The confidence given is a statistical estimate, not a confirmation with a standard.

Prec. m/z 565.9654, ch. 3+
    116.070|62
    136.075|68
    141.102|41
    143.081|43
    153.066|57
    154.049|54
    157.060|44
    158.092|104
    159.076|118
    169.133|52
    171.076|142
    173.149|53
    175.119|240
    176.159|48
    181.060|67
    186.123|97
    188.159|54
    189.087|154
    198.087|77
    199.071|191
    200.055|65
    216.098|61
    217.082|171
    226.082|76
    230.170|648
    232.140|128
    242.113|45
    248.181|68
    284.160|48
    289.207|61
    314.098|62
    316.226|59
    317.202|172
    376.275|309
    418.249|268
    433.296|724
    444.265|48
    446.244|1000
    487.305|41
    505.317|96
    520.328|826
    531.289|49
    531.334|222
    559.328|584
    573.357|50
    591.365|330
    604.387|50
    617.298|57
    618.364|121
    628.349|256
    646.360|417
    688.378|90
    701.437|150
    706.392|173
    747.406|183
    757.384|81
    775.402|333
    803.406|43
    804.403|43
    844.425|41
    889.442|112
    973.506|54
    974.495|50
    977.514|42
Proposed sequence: [TMT6plex]-SEISENTDASGK[TMT6plex]
ID confidence: 0.99
Theoretical neutral mass: 1694.8729 Da | Error: +0.9 ppm | Bond coverage: 11 of 11 | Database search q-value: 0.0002 | Organism: Homo sapiens | Observed mass: 1694.874 Da | Residues whose order the peaks leave open: none
Assignments:
446.244: b2+
520.328: y3+
433.296: y2+
230.170: intact tag
559.328: b3+
646.360: b4+
775.402: b5+
591.365: y4+
376.275: y1+
418.249: a2+
628.349: b4-H2O+
531.334: a3+
199.071: internal SE-H2O
747.406: a5+
706.392: y5+
317.202: b1+
217.082: internal SE
189.087: internal SE-CO
618.364: a4+
159.076: internal AS
889.442: b6+
688.378: y5-H2O+
757.384: b5-H2O+
198.087: internal NT-H2O
289.207: a1+
216.098: internal NT
573.357: y4-H2O+

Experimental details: Species: Homo sapiens. The sample: strain: MIA PaCa-2; material: cells. The protein sample was treated with trypsin for digestion. Note that the instrument was Q Exactive.